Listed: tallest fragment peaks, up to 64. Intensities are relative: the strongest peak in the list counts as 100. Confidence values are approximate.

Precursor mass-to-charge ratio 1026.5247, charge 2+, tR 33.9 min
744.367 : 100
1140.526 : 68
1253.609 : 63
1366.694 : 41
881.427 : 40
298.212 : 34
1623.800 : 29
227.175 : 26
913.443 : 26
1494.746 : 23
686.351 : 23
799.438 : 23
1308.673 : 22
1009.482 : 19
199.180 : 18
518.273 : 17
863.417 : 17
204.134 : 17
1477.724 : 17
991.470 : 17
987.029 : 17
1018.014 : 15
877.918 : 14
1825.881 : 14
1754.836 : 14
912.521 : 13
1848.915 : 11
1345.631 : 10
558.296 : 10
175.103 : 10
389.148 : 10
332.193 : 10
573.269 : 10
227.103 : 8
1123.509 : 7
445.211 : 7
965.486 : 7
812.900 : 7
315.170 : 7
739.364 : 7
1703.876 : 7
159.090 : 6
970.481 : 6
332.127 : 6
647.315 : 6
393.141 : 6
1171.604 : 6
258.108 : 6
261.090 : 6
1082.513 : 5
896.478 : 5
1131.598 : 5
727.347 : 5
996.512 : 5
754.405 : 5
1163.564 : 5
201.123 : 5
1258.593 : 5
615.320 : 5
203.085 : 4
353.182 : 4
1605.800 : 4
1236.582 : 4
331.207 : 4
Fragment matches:
204.134,y2
332.193,y3
518.273,y4
647.315,y5
744.367,y6
881.427,y7
1009.482,y8
1140.526,y9
1253.609,y10
1366.694,y11
1494.746,y12
1623.800,y13
1754.836,y14
877.918,y14^2
1825.881,y15
913.443,y15^2
227.175,b2
298.212,b3
558.296,b5
686.351,b6
799.438,b7
912.521,b8
1308.673,b11
1848.915,b15
315.170,y3-NH3
727.347,y6-NH3
863.417,y7-H2O
991.470,y8-H2O
1123.509,y9-NH3
1236.582,y10-NH3
1477.724,y12-NH3
739.364,y12-NH3^2
199.180,a2
1018.014,precursor-NH3^2
203.085,internal AM
227.103,internal PE
258.108,internal EQ
261.090,internal ME
332.127,internal AME
389.148,internal MEQ
445.211,internal LAME
159.090,W immonium
Match: LLAMEQLLMQHPEWQGK (confidence 99%)
Formula: C92H146N24O25S2
Bonds covered: 14 of 16
Measured neutral mass: 2051.035 Da
Residues whose order the peaks leave open: G16-K17

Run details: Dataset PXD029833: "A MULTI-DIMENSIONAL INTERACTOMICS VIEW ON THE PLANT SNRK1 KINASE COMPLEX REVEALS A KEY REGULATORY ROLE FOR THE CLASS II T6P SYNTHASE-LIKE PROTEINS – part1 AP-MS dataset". Sampled organism(s): Arabidopsis thaliana. Proteins were subjected to digestion with trypsin.